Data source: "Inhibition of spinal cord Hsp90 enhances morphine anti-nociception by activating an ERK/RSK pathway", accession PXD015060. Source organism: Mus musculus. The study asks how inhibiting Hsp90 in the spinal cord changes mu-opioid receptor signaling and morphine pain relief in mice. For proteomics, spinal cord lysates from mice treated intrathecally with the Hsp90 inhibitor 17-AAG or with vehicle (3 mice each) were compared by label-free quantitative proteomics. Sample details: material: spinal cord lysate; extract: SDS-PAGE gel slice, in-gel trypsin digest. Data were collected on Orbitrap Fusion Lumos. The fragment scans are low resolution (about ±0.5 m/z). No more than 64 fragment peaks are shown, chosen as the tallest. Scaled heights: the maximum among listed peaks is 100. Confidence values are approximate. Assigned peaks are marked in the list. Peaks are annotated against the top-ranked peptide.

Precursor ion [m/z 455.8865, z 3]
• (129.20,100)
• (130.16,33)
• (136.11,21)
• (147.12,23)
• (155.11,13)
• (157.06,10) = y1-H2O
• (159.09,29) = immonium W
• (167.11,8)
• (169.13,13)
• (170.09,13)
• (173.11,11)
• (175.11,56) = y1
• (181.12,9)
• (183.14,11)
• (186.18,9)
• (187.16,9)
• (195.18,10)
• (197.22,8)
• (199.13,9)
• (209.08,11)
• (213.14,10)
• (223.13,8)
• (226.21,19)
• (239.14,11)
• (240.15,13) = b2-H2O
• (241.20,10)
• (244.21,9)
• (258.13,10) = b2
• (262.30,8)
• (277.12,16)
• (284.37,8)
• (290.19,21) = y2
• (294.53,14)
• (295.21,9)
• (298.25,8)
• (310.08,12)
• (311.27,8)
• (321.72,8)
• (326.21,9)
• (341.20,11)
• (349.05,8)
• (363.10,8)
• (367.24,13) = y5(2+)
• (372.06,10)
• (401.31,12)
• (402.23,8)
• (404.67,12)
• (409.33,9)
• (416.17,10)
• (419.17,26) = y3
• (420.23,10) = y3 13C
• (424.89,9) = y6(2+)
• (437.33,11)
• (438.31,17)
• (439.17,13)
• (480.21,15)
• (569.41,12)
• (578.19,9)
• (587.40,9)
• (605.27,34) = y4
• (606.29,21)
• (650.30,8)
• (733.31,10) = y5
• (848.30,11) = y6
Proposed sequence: KEM(ox)IDKWEDR [99%]
Modified residues: oxidation on M3
Monoisotopic mass: 1364.6395 Da
Precursor mass error: -1.3 ppm
Intensity explained: 27%
Protein: Spectrin beta chain, non-erythrocytic 1 (Sptbn1, Q62261)
Protein's organism: Mus musculus
Neutral mass: 1364.638 Da
Order taken from the database: K1-E2, M3-I4